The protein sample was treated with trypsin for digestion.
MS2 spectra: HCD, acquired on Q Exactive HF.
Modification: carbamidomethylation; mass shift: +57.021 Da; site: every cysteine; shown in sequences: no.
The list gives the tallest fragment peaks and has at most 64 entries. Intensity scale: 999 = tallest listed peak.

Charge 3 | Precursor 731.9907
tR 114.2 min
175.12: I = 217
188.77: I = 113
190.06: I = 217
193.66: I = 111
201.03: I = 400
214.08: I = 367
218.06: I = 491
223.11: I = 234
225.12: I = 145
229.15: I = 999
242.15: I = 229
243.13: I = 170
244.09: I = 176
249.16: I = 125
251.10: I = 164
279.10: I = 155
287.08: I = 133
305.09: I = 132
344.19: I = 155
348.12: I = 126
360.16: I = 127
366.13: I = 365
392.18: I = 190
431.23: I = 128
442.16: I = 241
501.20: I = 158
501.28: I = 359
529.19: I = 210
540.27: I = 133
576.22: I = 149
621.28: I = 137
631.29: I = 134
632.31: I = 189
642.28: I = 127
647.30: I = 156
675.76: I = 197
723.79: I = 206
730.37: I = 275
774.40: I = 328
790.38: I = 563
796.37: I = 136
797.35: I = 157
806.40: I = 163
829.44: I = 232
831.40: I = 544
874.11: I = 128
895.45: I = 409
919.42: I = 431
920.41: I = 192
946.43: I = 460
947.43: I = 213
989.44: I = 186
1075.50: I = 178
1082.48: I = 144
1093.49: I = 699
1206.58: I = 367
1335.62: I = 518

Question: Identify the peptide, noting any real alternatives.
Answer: GCSYDYIEIFDGPHHSSPL
Confidence: 0.99

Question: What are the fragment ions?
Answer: 190.06 is a2 | 218.06 is b2 | 229.15 is y2 | 287.08 is b3-H2O | 305.09 is b3 | 348.12 is internal SYD-H2O | 366.13 is internal SYD | 392.18 is internal DYI | 442.16 is internal YDY | 529.19 is internal SYDY | 540.27 is y5 | 774.40 is y7 | 806.40 is y14++ | 831.40 is y8 | 946.43 is y9 | 1075.50 is y10-H2O | 1093.49 is y10 | 1206.58 is y11 | 1335.62 is y12

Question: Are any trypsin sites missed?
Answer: It has none.

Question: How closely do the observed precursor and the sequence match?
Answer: Theory gives m/z 731.9897; the error is then +1.3 ppm.

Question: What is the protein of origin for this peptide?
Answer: Scavenger receptor cysteine-rich domain-containing protein DMBT1 (Dmbt1, Q60997, Mus musculus), residues 1683 to 1701.

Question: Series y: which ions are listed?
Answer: y2, y5, y7, y8, y9, y10, y11, y12 and y14.